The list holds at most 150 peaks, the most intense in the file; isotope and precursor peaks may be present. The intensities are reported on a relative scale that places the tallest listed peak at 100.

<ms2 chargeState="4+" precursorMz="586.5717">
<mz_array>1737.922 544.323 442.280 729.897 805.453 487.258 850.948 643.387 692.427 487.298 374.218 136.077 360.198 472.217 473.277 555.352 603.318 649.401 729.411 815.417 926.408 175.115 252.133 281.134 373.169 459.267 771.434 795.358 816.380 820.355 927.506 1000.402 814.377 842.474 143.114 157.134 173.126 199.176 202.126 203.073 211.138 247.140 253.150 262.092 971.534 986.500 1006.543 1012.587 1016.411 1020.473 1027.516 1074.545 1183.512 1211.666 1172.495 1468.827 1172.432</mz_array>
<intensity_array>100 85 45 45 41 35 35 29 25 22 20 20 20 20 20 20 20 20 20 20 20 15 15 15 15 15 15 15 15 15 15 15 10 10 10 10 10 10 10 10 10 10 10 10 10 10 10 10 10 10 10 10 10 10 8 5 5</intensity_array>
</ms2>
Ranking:
- IAM[Oxidation]GTFDKTRPPVAAGAVGLAQR	fairly high, 90%
Formula: C102H171N31O30S
Error: +2.0 ppm
Share of listed intensity explained: 28%
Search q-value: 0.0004
Neutral mass: 2342.258 Da
Annotation:
y(3): 374.218
y(4): 487.298
y(5): 544.323
y(6): 643.387
y(8): 771.434
y(9): 842.474
y(11): 1012.587
y(18)++: 927.506
y(20)++: 1006.543
b(16)++: 815.417
b(17)++: 850.948
b(5)-H2O: 472.217
a(2): 157.134

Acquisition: The biological source of the sample is Sus scrofa domesticus. Sample details: material: spermatozoa. The digest was prepared with trypsin. The measurements were made on TripleTOF 5600.